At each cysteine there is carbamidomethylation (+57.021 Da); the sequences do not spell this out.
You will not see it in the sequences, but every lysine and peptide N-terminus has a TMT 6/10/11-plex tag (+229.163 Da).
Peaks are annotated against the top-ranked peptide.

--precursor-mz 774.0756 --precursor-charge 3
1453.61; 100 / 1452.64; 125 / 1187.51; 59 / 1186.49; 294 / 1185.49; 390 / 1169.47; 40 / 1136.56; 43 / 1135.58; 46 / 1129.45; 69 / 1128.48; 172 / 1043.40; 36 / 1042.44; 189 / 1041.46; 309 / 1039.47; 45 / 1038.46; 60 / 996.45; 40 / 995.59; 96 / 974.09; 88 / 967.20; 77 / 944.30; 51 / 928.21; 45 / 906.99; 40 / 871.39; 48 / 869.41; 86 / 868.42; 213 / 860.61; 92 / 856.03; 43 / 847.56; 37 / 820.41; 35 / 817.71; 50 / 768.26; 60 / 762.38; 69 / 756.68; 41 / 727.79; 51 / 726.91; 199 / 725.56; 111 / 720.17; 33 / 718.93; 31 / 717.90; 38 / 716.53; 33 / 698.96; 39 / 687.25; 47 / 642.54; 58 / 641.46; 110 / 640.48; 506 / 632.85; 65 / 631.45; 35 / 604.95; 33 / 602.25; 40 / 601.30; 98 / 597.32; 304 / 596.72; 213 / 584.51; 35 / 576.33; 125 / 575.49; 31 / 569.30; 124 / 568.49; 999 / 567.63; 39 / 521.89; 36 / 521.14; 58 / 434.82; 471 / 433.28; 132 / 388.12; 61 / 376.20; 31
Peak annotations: 376.20: y1, 388.12: b2, 433.28: y2, 434.82: y7^2+, 568.49: y10^2+, 597.32: y11^2+, 601.30: y4, 602.25: y4 isotope, 632.85: b12-H2O^2+, 640.48: y12^2+, 717.90: b14-H2O^2+, 725.56: y14^2+, 726.91: b14^2+, 860.61: b17^2+, 868.42: y7, 869.41: y7 isotope, 871.39: b7, 944.30: b19^2+, 995.59: y20^2+, 1038.46: y9, 1039.47: y9 isotope, 1041.46: b9, 1042.44: b9 isotope, 1128.48: b10, 1129.45: b10 isotope, 1135.58: y10, 1185.49: b11, 1186.49: b11 isotope, 1452.64: b14, 1453.61: b14 isotope
Match: TGP(+15.99)P(+15.99)GP(+15.99)SGISGPP(+15.99)GPP(+15.99)GPAGK
How sure: more likely than not
Neutral mass: 2319.205 Da

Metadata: The biological material was derived from Homo sapiens. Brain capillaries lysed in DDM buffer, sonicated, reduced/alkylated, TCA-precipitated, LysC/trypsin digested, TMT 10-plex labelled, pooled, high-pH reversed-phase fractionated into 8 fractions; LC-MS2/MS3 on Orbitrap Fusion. The digest was prepared with trypsin. Measured on Orbitrap Fusion (CID). Low-resolution MS/MS; allow 0.5 m/z on fragment masses.